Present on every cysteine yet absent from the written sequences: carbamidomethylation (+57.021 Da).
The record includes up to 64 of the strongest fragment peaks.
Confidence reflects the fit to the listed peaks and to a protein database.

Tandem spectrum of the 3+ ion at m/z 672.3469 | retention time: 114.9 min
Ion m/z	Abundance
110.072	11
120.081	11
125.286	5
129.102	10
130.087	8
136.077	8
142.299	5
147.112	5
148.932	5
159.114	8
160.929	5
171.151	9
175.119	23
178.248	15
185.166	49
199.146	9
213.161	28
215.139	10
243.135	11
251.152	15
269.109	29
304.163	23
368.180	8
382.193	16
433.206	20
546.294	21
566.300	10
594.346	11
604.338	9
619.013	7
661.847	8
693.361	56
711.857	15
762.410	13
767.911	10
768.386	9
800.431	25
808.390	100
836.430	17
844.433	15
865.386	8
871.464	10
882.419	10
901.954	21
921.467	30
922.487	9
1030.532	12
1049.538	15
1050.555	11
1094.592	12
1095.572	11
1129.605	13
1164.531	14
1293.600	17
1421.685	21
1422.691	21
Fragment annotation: y(1) (175.12), y(2) (304.16), y(3) (433.21), y(4) (546.29), y(5) (693.36), y(6) (808.39), y(7) (921.47), y(8) (1049.54), y(10) (1293.60), y(11) (1421.69), y(12)(2+) (767.91), y(13)(2+) (836.43), y(14)(2+) (901.95), b(2) (213.16), b(5) (594.35), b(9) (1094.59), b(10)(2+) (604.34), b(11)(2+) (661.85), a(2) (185.17), internal LE-28 (215.14), internal LE (243.14), internal HI (251.15), internal MH (269.11), internal VMH (368.18), internal MHI (382.19), imm(H) (110.07), imm(F) (120.08), y(11) 13C (1422.69)
ID: IVMHIKEDQIDFLEER
ID confidence: 99%
Modifications: none
Mass error: -0.2 ppm
Matched intensity: 69%
Protein match: Heat shock protein 90 (hsp-90, Q18688)
Position in protein: 174-189
Precursor neutral mass: 2014.019 Da

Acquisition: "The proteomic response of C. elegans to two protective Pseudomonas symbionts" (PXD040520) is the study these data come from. The sample was obtained from Caenorhabditis elegans. Sample details: material: whole body; genotype: wild type; treatment: Pseudomonas lurida MYb11; time: 12 h post L4 (young adult); medium: peptone-free medium plates. The proteins underwent trypsin digestion. MS instrument: Orbitrap Fusion Lumos | fragmentation: HCD.